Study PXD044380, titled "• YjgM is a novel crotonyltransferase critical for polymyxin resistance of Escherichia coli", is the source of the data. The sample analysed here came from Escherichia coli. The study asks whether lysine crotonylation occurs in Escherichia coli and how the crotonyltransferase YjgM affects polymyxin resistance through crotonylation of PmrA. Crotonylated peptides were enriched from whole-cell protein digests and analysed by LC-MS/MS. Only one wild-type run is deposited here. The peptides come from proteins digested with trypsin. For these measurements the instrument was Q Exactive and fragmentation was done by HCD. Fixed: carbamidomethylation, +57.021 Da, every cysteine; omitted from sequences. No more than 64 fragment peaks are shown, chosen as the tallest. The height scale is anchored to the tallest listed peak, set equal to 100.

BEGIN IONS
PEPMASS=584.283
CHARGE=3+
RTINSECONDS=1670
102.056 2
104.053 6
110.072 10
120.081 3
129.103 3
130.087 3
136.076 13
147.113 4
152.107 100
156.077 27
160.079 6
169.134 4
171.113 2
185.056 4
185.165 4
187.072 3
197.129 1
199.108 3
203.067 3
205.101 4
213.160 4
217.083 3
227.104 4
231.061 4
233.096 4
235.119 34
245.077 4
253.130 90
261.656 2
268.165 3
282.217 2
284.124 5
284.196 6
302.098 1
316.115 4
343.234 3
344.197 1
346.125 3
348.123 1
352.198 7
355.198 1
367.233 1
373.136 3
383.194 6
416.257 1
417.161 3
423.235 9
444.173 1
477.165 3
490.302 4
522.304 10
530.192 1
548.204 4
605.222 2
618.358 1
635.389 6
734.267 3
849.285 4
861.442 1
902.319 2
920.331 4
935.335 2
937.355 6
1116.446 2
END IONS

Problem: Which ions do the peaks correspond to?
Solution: y1+ = 156.077, y2+ = 253.130, y3+ = 352.198, y4+ = 423.235, y5+ = 522.304, y5++ = 261.656, y6+ = 635.389, y7++ = 416.257, b2+ = 233.096, b3+ = 348.123, b4+ = 477.165, b5+ = 548.204, b6+ = 605.222, b7+ = 734.267, b8+ = 849.285, b9+ = 920.331, b10+ = 1116.446, y2-H2O+ = 235.119, b5-H2O+ = 530.192, b9-H2O+ = 902.319, a2+ = 205.101, int VP-CO = 169.134, int VA = 171.113, int LV-CO = 185.165, int GE = 187.072, int VP = 197.129, int LV = 213.160, int TD = 217.083, int DE = 245.077, int AK[Crotonyl] = 268.165, int LVA = 284.196, int GED = 302.098, int DEA = 316.115, int TDE = 346.125, int VAVP = 367.233, int DEAG = 373.136, int DAK[Crotonyl] = 383.194, int TDEA = 417.161, imm. E = 102.056, imm. M = 104.053, imm. H = 110.072

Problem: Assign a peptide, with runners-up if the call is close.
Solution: MTDEAGEDAK[Crotonyl]LVAVPH
Assignment confidence: 0.90

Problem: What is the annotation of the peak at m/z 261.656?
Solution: The m/z 261.656 peak is y5++, meaning the last 5 residues (VAVPH), charge 2+.

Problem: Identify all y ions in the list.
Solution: y1, y2, y3, y4, y5, y6 and y7.